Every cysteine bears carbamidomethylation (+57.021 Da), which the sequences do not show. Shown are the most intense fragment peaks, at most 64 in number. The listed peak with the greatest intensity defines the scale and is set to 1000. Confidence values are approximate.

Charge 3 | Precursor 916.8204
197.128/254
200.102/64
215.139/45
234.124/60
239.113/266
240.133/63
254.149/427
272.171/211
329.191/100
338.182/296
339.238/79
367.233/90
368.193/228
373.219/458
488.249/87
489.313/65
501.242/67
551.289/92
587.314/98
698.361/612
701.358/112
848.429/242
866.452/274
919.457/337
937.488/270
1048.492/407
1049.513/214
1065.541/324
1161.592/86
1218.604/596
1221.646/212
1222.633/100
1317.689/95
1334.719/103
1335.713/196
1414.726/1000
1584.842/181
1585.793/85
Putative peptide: THVVNFPAAQVGLPVGIEAFNVDTPR
Confidence: secure, 99%
Other possibilities: none
Modified residues: none
Formula: C125H194N34O36
Bonds covered: 21 of 25
Order not fixed by the main ion series: T1-H2, V4-N5, P7-A8, P25-R26
Peak labels: 272.17 y2, 373.22 y3, 488.25 y4, 587.31 y5, 701.36 y6, 848.43 y7, 919.46 y8, 1048.49 y9, 1161.59 y10, 1218.60 y11, 1317.69 y12, 1414.73 y13, 1584.84 y15, 239.11 b2, 338.18 b3, 551.29 b5, 698.36 b6, 866.45 b8, 937.49 b9, 1065.54 b10, 1221.65 b12, 1334.72 b13, 197.13 PV internal, 200.10 AQ internal, 240.13 PAA internal, 254.15 PVG internal, 367.23 VGLP internal, 368.19 PAAQ internal

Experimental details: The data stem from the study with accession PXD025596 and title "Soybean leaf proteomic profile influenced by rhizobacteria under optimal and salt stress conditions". Sample organism: Glycine max. Sample details: material: leaf; setting: growth chamber, vermiculite; time: 28 days after planting. For digestion, trypsin was used. Run on Q Exactive HF.